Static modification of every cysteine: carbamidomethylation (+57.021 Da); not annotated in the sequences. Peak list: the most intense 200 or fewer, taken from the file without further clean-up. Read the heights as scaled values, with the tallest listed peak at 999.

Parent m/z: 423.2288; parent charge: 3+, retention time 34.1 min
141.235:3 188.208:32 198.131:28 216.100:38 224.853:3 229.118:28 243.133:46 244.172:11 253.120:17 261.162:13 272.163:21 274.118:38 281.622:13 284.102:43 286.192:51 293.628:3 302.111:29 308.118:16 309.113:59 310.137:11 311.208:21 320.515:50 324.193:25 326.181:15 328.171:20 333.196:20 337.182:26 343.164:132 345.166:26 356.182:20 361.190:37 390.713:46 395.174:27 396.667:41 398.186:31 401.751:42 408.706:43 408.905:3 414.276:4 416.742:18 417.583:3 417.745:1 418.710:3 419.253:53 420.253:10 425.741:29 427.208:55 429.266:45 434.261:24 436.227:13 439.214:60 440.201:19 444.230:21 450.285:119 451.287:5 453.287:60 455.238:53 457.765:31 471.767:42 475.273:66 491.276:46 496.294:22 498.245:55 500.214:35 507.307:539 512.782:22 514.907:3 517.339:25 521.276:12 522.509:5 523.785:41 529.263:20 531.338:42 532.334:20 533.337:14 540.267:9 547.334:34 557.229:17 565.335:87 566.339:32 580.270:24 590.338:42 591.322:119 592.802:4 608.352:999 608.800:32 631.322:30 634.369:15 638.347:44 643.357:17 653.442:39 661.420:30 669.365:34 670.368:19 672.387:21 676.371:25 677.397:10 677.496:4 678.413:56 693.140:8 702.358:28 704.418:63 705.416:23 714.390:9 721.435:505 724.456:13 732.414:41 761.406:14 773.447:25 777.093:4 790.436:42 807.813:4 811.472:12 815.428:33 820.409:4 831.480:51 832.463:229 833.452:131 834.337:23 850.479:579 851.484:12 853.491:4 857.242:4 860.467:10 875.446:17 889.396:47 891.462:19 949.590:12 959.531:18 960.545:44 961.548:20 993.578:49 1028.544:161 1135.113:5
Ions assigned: 229.118 (int. VE), 243.133 (int. EI), 272.163 (int. ITG), 286.192 (y2-NH3), 302.111 (b3-NH3), 343.164 (int. NVE), 361.190 (int. FNV), 416.742 (y7-H2O++), 425.741 (y7++), 450.285 (y3), 451.287 (y3 isotope), 475.273 (y8++), 507.307 (y4), 523.785 (y9-NH3++), 590.338 (y5-H2O), 591.322 (y5-NH3), 608.352 (y5), 704.418 (y6-NH3), 705.416 (y6-NH3 isotope), 721.435 (y6), 832.463 (y7-H2O), 833.452 (y7-NH3), 850.479 (y7), 851.484 (y7 isotope)
What it could be:
- GFNVEITGFKR, probability 99%
Chemical formula: C58H90N16O16 | Theoretical neutral mass: 1266.6721 Da | Error: -5.9 ppm | Intensity explained: 57% | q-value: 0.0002 | Protein: Elongation factor Ts (tsf, A5FJI4) | Species: Flavobacterium johnsoniae

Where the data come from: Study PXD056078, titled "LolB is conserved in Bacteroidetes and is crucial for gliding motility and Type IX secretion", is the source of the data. Source species: Flavobacterium johnsoniae. The sample was digested using trypsin. The data come from timsTOF Pro.